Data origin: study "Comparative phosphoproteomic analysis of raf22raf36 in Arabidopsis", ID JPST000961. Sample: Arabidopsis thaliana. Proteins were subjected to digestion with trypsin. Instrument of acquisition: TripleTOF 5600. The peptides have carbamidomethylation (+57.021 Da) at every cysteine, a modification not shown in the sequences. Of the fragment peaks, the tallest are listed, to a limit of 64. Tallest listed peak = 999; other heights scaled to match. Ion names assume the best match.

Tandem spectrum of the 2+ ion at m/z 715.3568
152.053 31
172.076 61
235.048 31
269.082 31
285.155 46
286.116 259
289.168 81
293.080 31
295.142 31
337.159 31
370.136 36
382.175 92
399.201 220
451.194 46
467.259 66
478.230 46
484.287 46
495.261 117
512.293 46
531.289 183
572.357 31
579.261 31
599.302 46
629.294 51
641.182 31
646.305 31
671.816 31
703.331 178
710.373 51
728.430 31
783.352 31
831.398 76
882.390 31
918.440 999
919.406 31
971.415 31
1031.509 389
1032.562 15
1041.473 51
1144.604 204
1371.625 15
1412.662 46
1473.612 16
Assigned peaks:
285.155: int GNL
286.116: b(3)
382.175: b(4)-NH3
399.201: b(4)
495.261: b(5)-NH3
531.289: y(5)
629.294: y(6)-NH3
646.305: y(6)
703.331: y(7)
831.398: y(8)
882.390: b(9)-NH3
918.440: y(9)
1031.509: y(10)
1144.604: y(11)
Candidates, best first:
#1 NGNLISQGDIEGGR | almost certain, 99%
Precursor mass error: +2.3 ppm
Matched intensity: 72%
Specificity: one end was not made by the enzyme
Residues the ladder does not order: N1-N3, I10-R14